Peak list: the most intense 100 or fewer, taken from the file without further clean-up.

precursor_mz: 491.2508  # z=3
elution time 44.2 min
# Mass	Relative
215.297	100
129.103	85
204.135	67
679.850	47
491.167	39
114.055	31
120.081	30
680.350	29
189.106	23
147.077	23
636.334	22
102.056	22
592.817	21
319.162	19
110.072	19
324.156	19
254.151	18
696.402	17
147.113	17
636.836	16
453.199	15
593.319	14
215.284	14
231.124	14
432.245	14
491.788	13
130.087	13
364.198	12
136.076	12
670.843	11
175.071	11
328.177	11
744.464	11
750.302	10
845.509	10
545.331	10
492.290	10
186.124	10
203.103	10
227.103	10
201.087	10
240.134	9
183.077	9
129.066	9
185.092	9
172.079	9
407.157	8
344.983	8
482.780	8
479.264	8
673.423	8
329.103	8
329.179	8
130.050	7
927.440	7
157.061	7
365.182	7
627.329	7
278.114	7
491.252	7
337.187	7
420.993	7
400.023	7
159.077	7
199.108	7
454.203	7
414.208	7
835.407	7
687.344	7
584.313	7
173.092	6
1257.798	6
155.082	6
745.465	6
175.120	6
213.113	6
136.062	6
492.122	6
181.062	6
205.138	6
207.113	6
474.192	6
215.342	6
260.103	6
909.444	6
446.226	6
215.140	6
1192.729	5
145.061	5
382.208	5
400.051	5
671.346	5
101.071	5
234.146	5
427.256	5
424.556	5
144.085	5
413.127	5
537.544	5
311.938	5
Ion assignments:
147.113,y1
204.135,y2
319.162,y3
432.245,y4
545.331,y5
673.423,y6
744.464,y7
845.509,y8
592.817,y11++
636.334,y12++
424.556,y12+++
679.850,y13++
114.055,b1
201.087,b2
129.103,y1-H2O
130.087,y1-NH3
186.124,y2-H2O
482.780,y9-H2O++
627.329,y12-H2O++
670.843,y13-H2O++
183.077,b2-H2O
173.092,a2
491.252,parent+++
110.072,imm(H)
205.138,y2 isotope
593.319,y11++ isotope
636.836,y12++ isotope
671.346,y13-H2O++ isotope
680.350,y13++ isotope
745.465,y7 isotope
First choice: (+42.01)-ASSSDHTAKIIDGK
Confidence: 0.99
Elemental formula: C61H102N18O24; Explained intensity: 42%; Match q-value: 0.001; Measured neutral mass: 1470.731 Da

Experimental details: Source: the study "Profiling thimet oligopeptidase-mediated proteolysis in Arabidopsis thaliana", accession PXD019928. The specimen is from Arabidopsis thaliana. Label-free peptidomics compares the endogenous leaf peptidome of wild-type Arabidopsis (Col-0) with a top1top2 thimet oligopeptidase double knockout to find putative TOP substrates in vivo. Three biological replicates per genotype were grown for 6 weeks and leaves harvested. Recorded for this sample: strain: Col-0; material: leaf (rosette); genotype: wild type; time: 6 weeks; extract: TCA/acetone extract, SCX peptide enrichment. Protease for the digest: trypsin. The peptides were measured on Q Exactive HF-X.